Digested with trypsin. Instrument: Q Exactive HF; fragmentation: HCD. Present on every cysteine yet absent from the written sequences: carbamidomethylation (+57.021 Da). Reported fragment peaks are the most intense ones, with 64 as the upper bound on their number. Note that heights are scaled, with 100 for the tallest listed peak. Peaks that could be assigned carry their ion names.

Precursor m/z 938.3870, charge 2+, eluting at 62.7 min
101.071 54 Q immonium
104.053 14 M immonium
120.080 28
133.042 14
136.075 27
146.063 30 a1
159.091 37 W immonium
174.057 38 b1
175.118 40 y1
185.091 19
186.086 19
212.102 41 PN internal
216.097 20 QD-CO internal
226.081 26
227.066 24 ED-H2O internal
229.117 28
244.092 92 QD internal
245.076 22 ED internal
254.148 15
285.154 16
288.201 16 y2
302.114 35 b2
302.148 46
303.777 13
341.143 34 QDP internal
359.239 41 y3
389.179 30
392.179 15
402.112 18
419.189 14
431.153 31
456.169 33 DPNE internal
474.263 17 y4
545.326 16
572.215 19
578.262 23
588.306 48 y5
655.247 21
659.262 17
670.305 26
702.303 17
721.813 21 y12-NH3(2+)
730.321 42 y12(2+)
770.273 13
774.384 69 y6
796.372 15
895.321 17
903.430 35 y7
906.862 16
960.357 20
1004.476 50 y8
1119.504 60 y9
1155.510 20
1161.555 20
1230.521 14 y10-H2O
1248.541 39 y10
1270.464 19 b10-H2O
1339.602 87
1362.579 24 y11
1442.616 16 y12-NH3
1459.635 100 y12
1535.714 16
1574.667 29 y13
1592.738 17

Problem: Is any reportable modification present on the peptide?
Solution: Yes. Modification list: acetylation on the N-terminus.

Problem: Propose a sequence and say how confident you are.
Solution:
1) (ac)-MQDPNEDTEWNDALR, probability 99%

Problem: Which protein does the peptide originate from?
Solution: Phosducin-like protein 3 (LOC116290070, A0A6P8HBB9, Actinia tenebrosa), residues 1 to 15.